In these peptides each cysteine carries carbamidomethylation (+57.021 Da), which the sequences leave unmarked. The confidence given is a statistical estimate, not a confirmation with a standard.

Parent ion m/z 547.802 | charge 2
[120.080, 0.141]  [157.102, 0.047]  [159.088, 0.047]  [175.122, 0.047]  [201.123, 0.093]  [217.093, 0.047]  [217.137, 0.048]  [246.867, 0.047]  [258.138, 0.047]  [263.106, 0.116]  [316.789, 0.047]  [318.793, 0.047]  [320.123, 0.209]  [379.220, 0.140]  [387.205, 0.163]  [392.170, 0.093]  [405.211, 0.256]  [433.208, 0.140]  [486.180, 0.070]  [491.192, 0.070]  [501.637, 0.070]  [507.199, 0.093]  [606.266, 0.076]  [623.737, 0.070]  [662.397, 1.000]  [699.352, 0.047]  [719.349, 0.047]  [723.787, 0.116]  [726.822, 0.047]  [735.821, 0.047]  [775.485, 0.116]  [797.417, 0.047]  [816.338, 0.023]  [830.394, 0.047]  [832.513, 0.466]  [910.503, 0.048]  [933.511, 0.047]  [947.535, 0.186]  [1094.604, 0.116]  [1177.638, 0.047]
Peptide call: FDGILGLGFR
Estimated confidence: 99%
Also possible: n/a
Modifications: none | Elemental formula: C52H79N13O13 | Monoisotopic mass: 1093.5920 Da | Share of listed intensity explained: 54% | Cleavages seen: 5 of 9 | Stretches of unproven order: L5-F9
Assigned peaks:
[120.080, 0.141](Imm-F)  [157.102, 0.047](?)  [159.088, 0.047](?)  [175.122, 0.047](y1)  [201.123, 0.093](?)  [217.093, 0.047](?)  [217.137, 0.048](?)  [246.867, 0.047](?)  [258.138, 0.047](?)  [263.106, 0.116](b2)  [316.789, 0.047](?)  [318.793, 0.047](?)  [320.123, 0.209](b3)  [379.220, 0.140](?)  [387.205, 0.163](?)  [392.170, 0.093](?)  [405.211, 0.256](?)  [433.208, 0.140](b4)  [486.180, 0.070](?)  [491.192, 0.070](?)  [501.637, 0.070](?)  [507.199, 0.093](?)  [606.266, 0.076](?)  [623.737, 0.070](?)  [662.397, 1.000](y6)  [699.352, 0.047](?)  [719.349, 0.047](?)  [723.787, 0.116](?)  [726.822, 0.047](?)  [735.821, 0.047](?)  [775.485, 0.116](y7)  [797.417, 0.047](?)  [816.338, 0.023](?)  [830.394, 0.047](?)  [832.513, 0.466](y8)  [910.503, 0.048](?)  [933.511, 0.047](?)  [947.535, 0.186](y9)  [1094.604, 0.116](precursor)  [1177.638, 0.047](?)

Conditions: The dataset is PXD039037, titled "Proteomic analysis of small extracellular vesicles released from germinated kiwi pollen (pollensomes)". Species: Actinidia chinensis. Conditions of this sample: material: extracellular vesicles from pollen; treatment: germinated pollen; medium: germination medium (10% sucrose, boric acid, calcium nitrate). The proteins had been digested by trypsin. Run on TripleTOF 6600.